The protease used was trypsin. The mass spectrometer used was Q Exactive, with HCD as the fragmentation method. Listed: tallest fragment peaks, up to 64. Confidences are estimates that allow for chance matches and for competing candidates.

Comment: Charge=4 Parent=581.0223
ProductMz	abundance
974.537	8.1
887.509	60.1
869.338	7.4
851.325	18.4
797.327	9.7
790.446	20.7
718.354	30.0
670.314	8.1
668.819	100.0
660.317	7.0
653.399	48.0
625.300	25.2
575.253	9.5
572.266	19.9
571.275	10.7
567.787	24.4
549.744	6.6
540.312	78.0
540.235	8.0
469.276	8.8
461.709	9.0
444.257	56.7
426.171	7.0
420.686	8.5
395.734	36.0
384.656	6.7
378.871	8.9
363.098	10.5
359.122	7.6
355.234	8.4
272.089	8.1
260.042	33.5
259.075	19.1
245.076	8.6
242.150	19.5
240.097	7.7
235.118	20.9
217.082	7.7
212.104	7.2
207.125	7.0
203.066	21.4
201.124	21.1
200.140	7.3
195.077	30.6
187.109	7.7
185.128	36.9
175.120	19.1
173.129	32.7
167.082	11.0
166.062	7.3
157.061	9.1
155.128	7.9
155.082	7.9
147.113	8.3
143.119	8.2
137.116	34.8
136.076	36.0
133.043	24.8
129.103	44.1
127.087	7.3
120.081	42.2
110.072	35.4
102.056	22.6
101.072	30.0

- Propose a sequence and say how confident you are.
  QM[+15.9949]EK[+8.0142]DETVSDC[+57.0215]SPHIANIGR[+10.0083]
Match confidence: high
Next best: none found

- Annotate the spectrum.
  668.819 is y12++ | 540.312 is y5 | 887.509 is y8 | 444.257 is y8++ | 653.399 is y6 | 185.128 is y1 | 395.734 is y7++ | 110.072 is H immonium | 173.129 is int TV-CO | 718.354 is y13++ | 101.072 is a1 | 625.300 is y11++ | 133.043 is C(cam) immonium | 567.787 is y10++ | 102.056 is E immonium | 203.066 is int SD | 201.124 is int TV | 235.118 is int PH | 790.446 is y7 | 242.150 is y2 | 259.075 is b2-NH3 | 363.098 is int SDC[+57.0215] | 469.276 is y4 | 245.076 is int DE | 355.234 is y3 | 974.537 is y9 | 217.082 is int DE-CO | 187.109 is int VS | 869.338 is b7-NH3 | 212.104 is b2-CH4SO | 660.317 is y12-NH3++ | 207.125 is int PH-CO | 384.656 is b6-NH3++

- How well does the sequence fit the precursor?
  The computed m/z is 581.0208; the error is therefore +2.5 ppm.

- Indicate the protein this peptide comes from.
  F-actin-capping protein subunit beta (CAPZB, P47756, Homo sapiens), residues 196 to 215.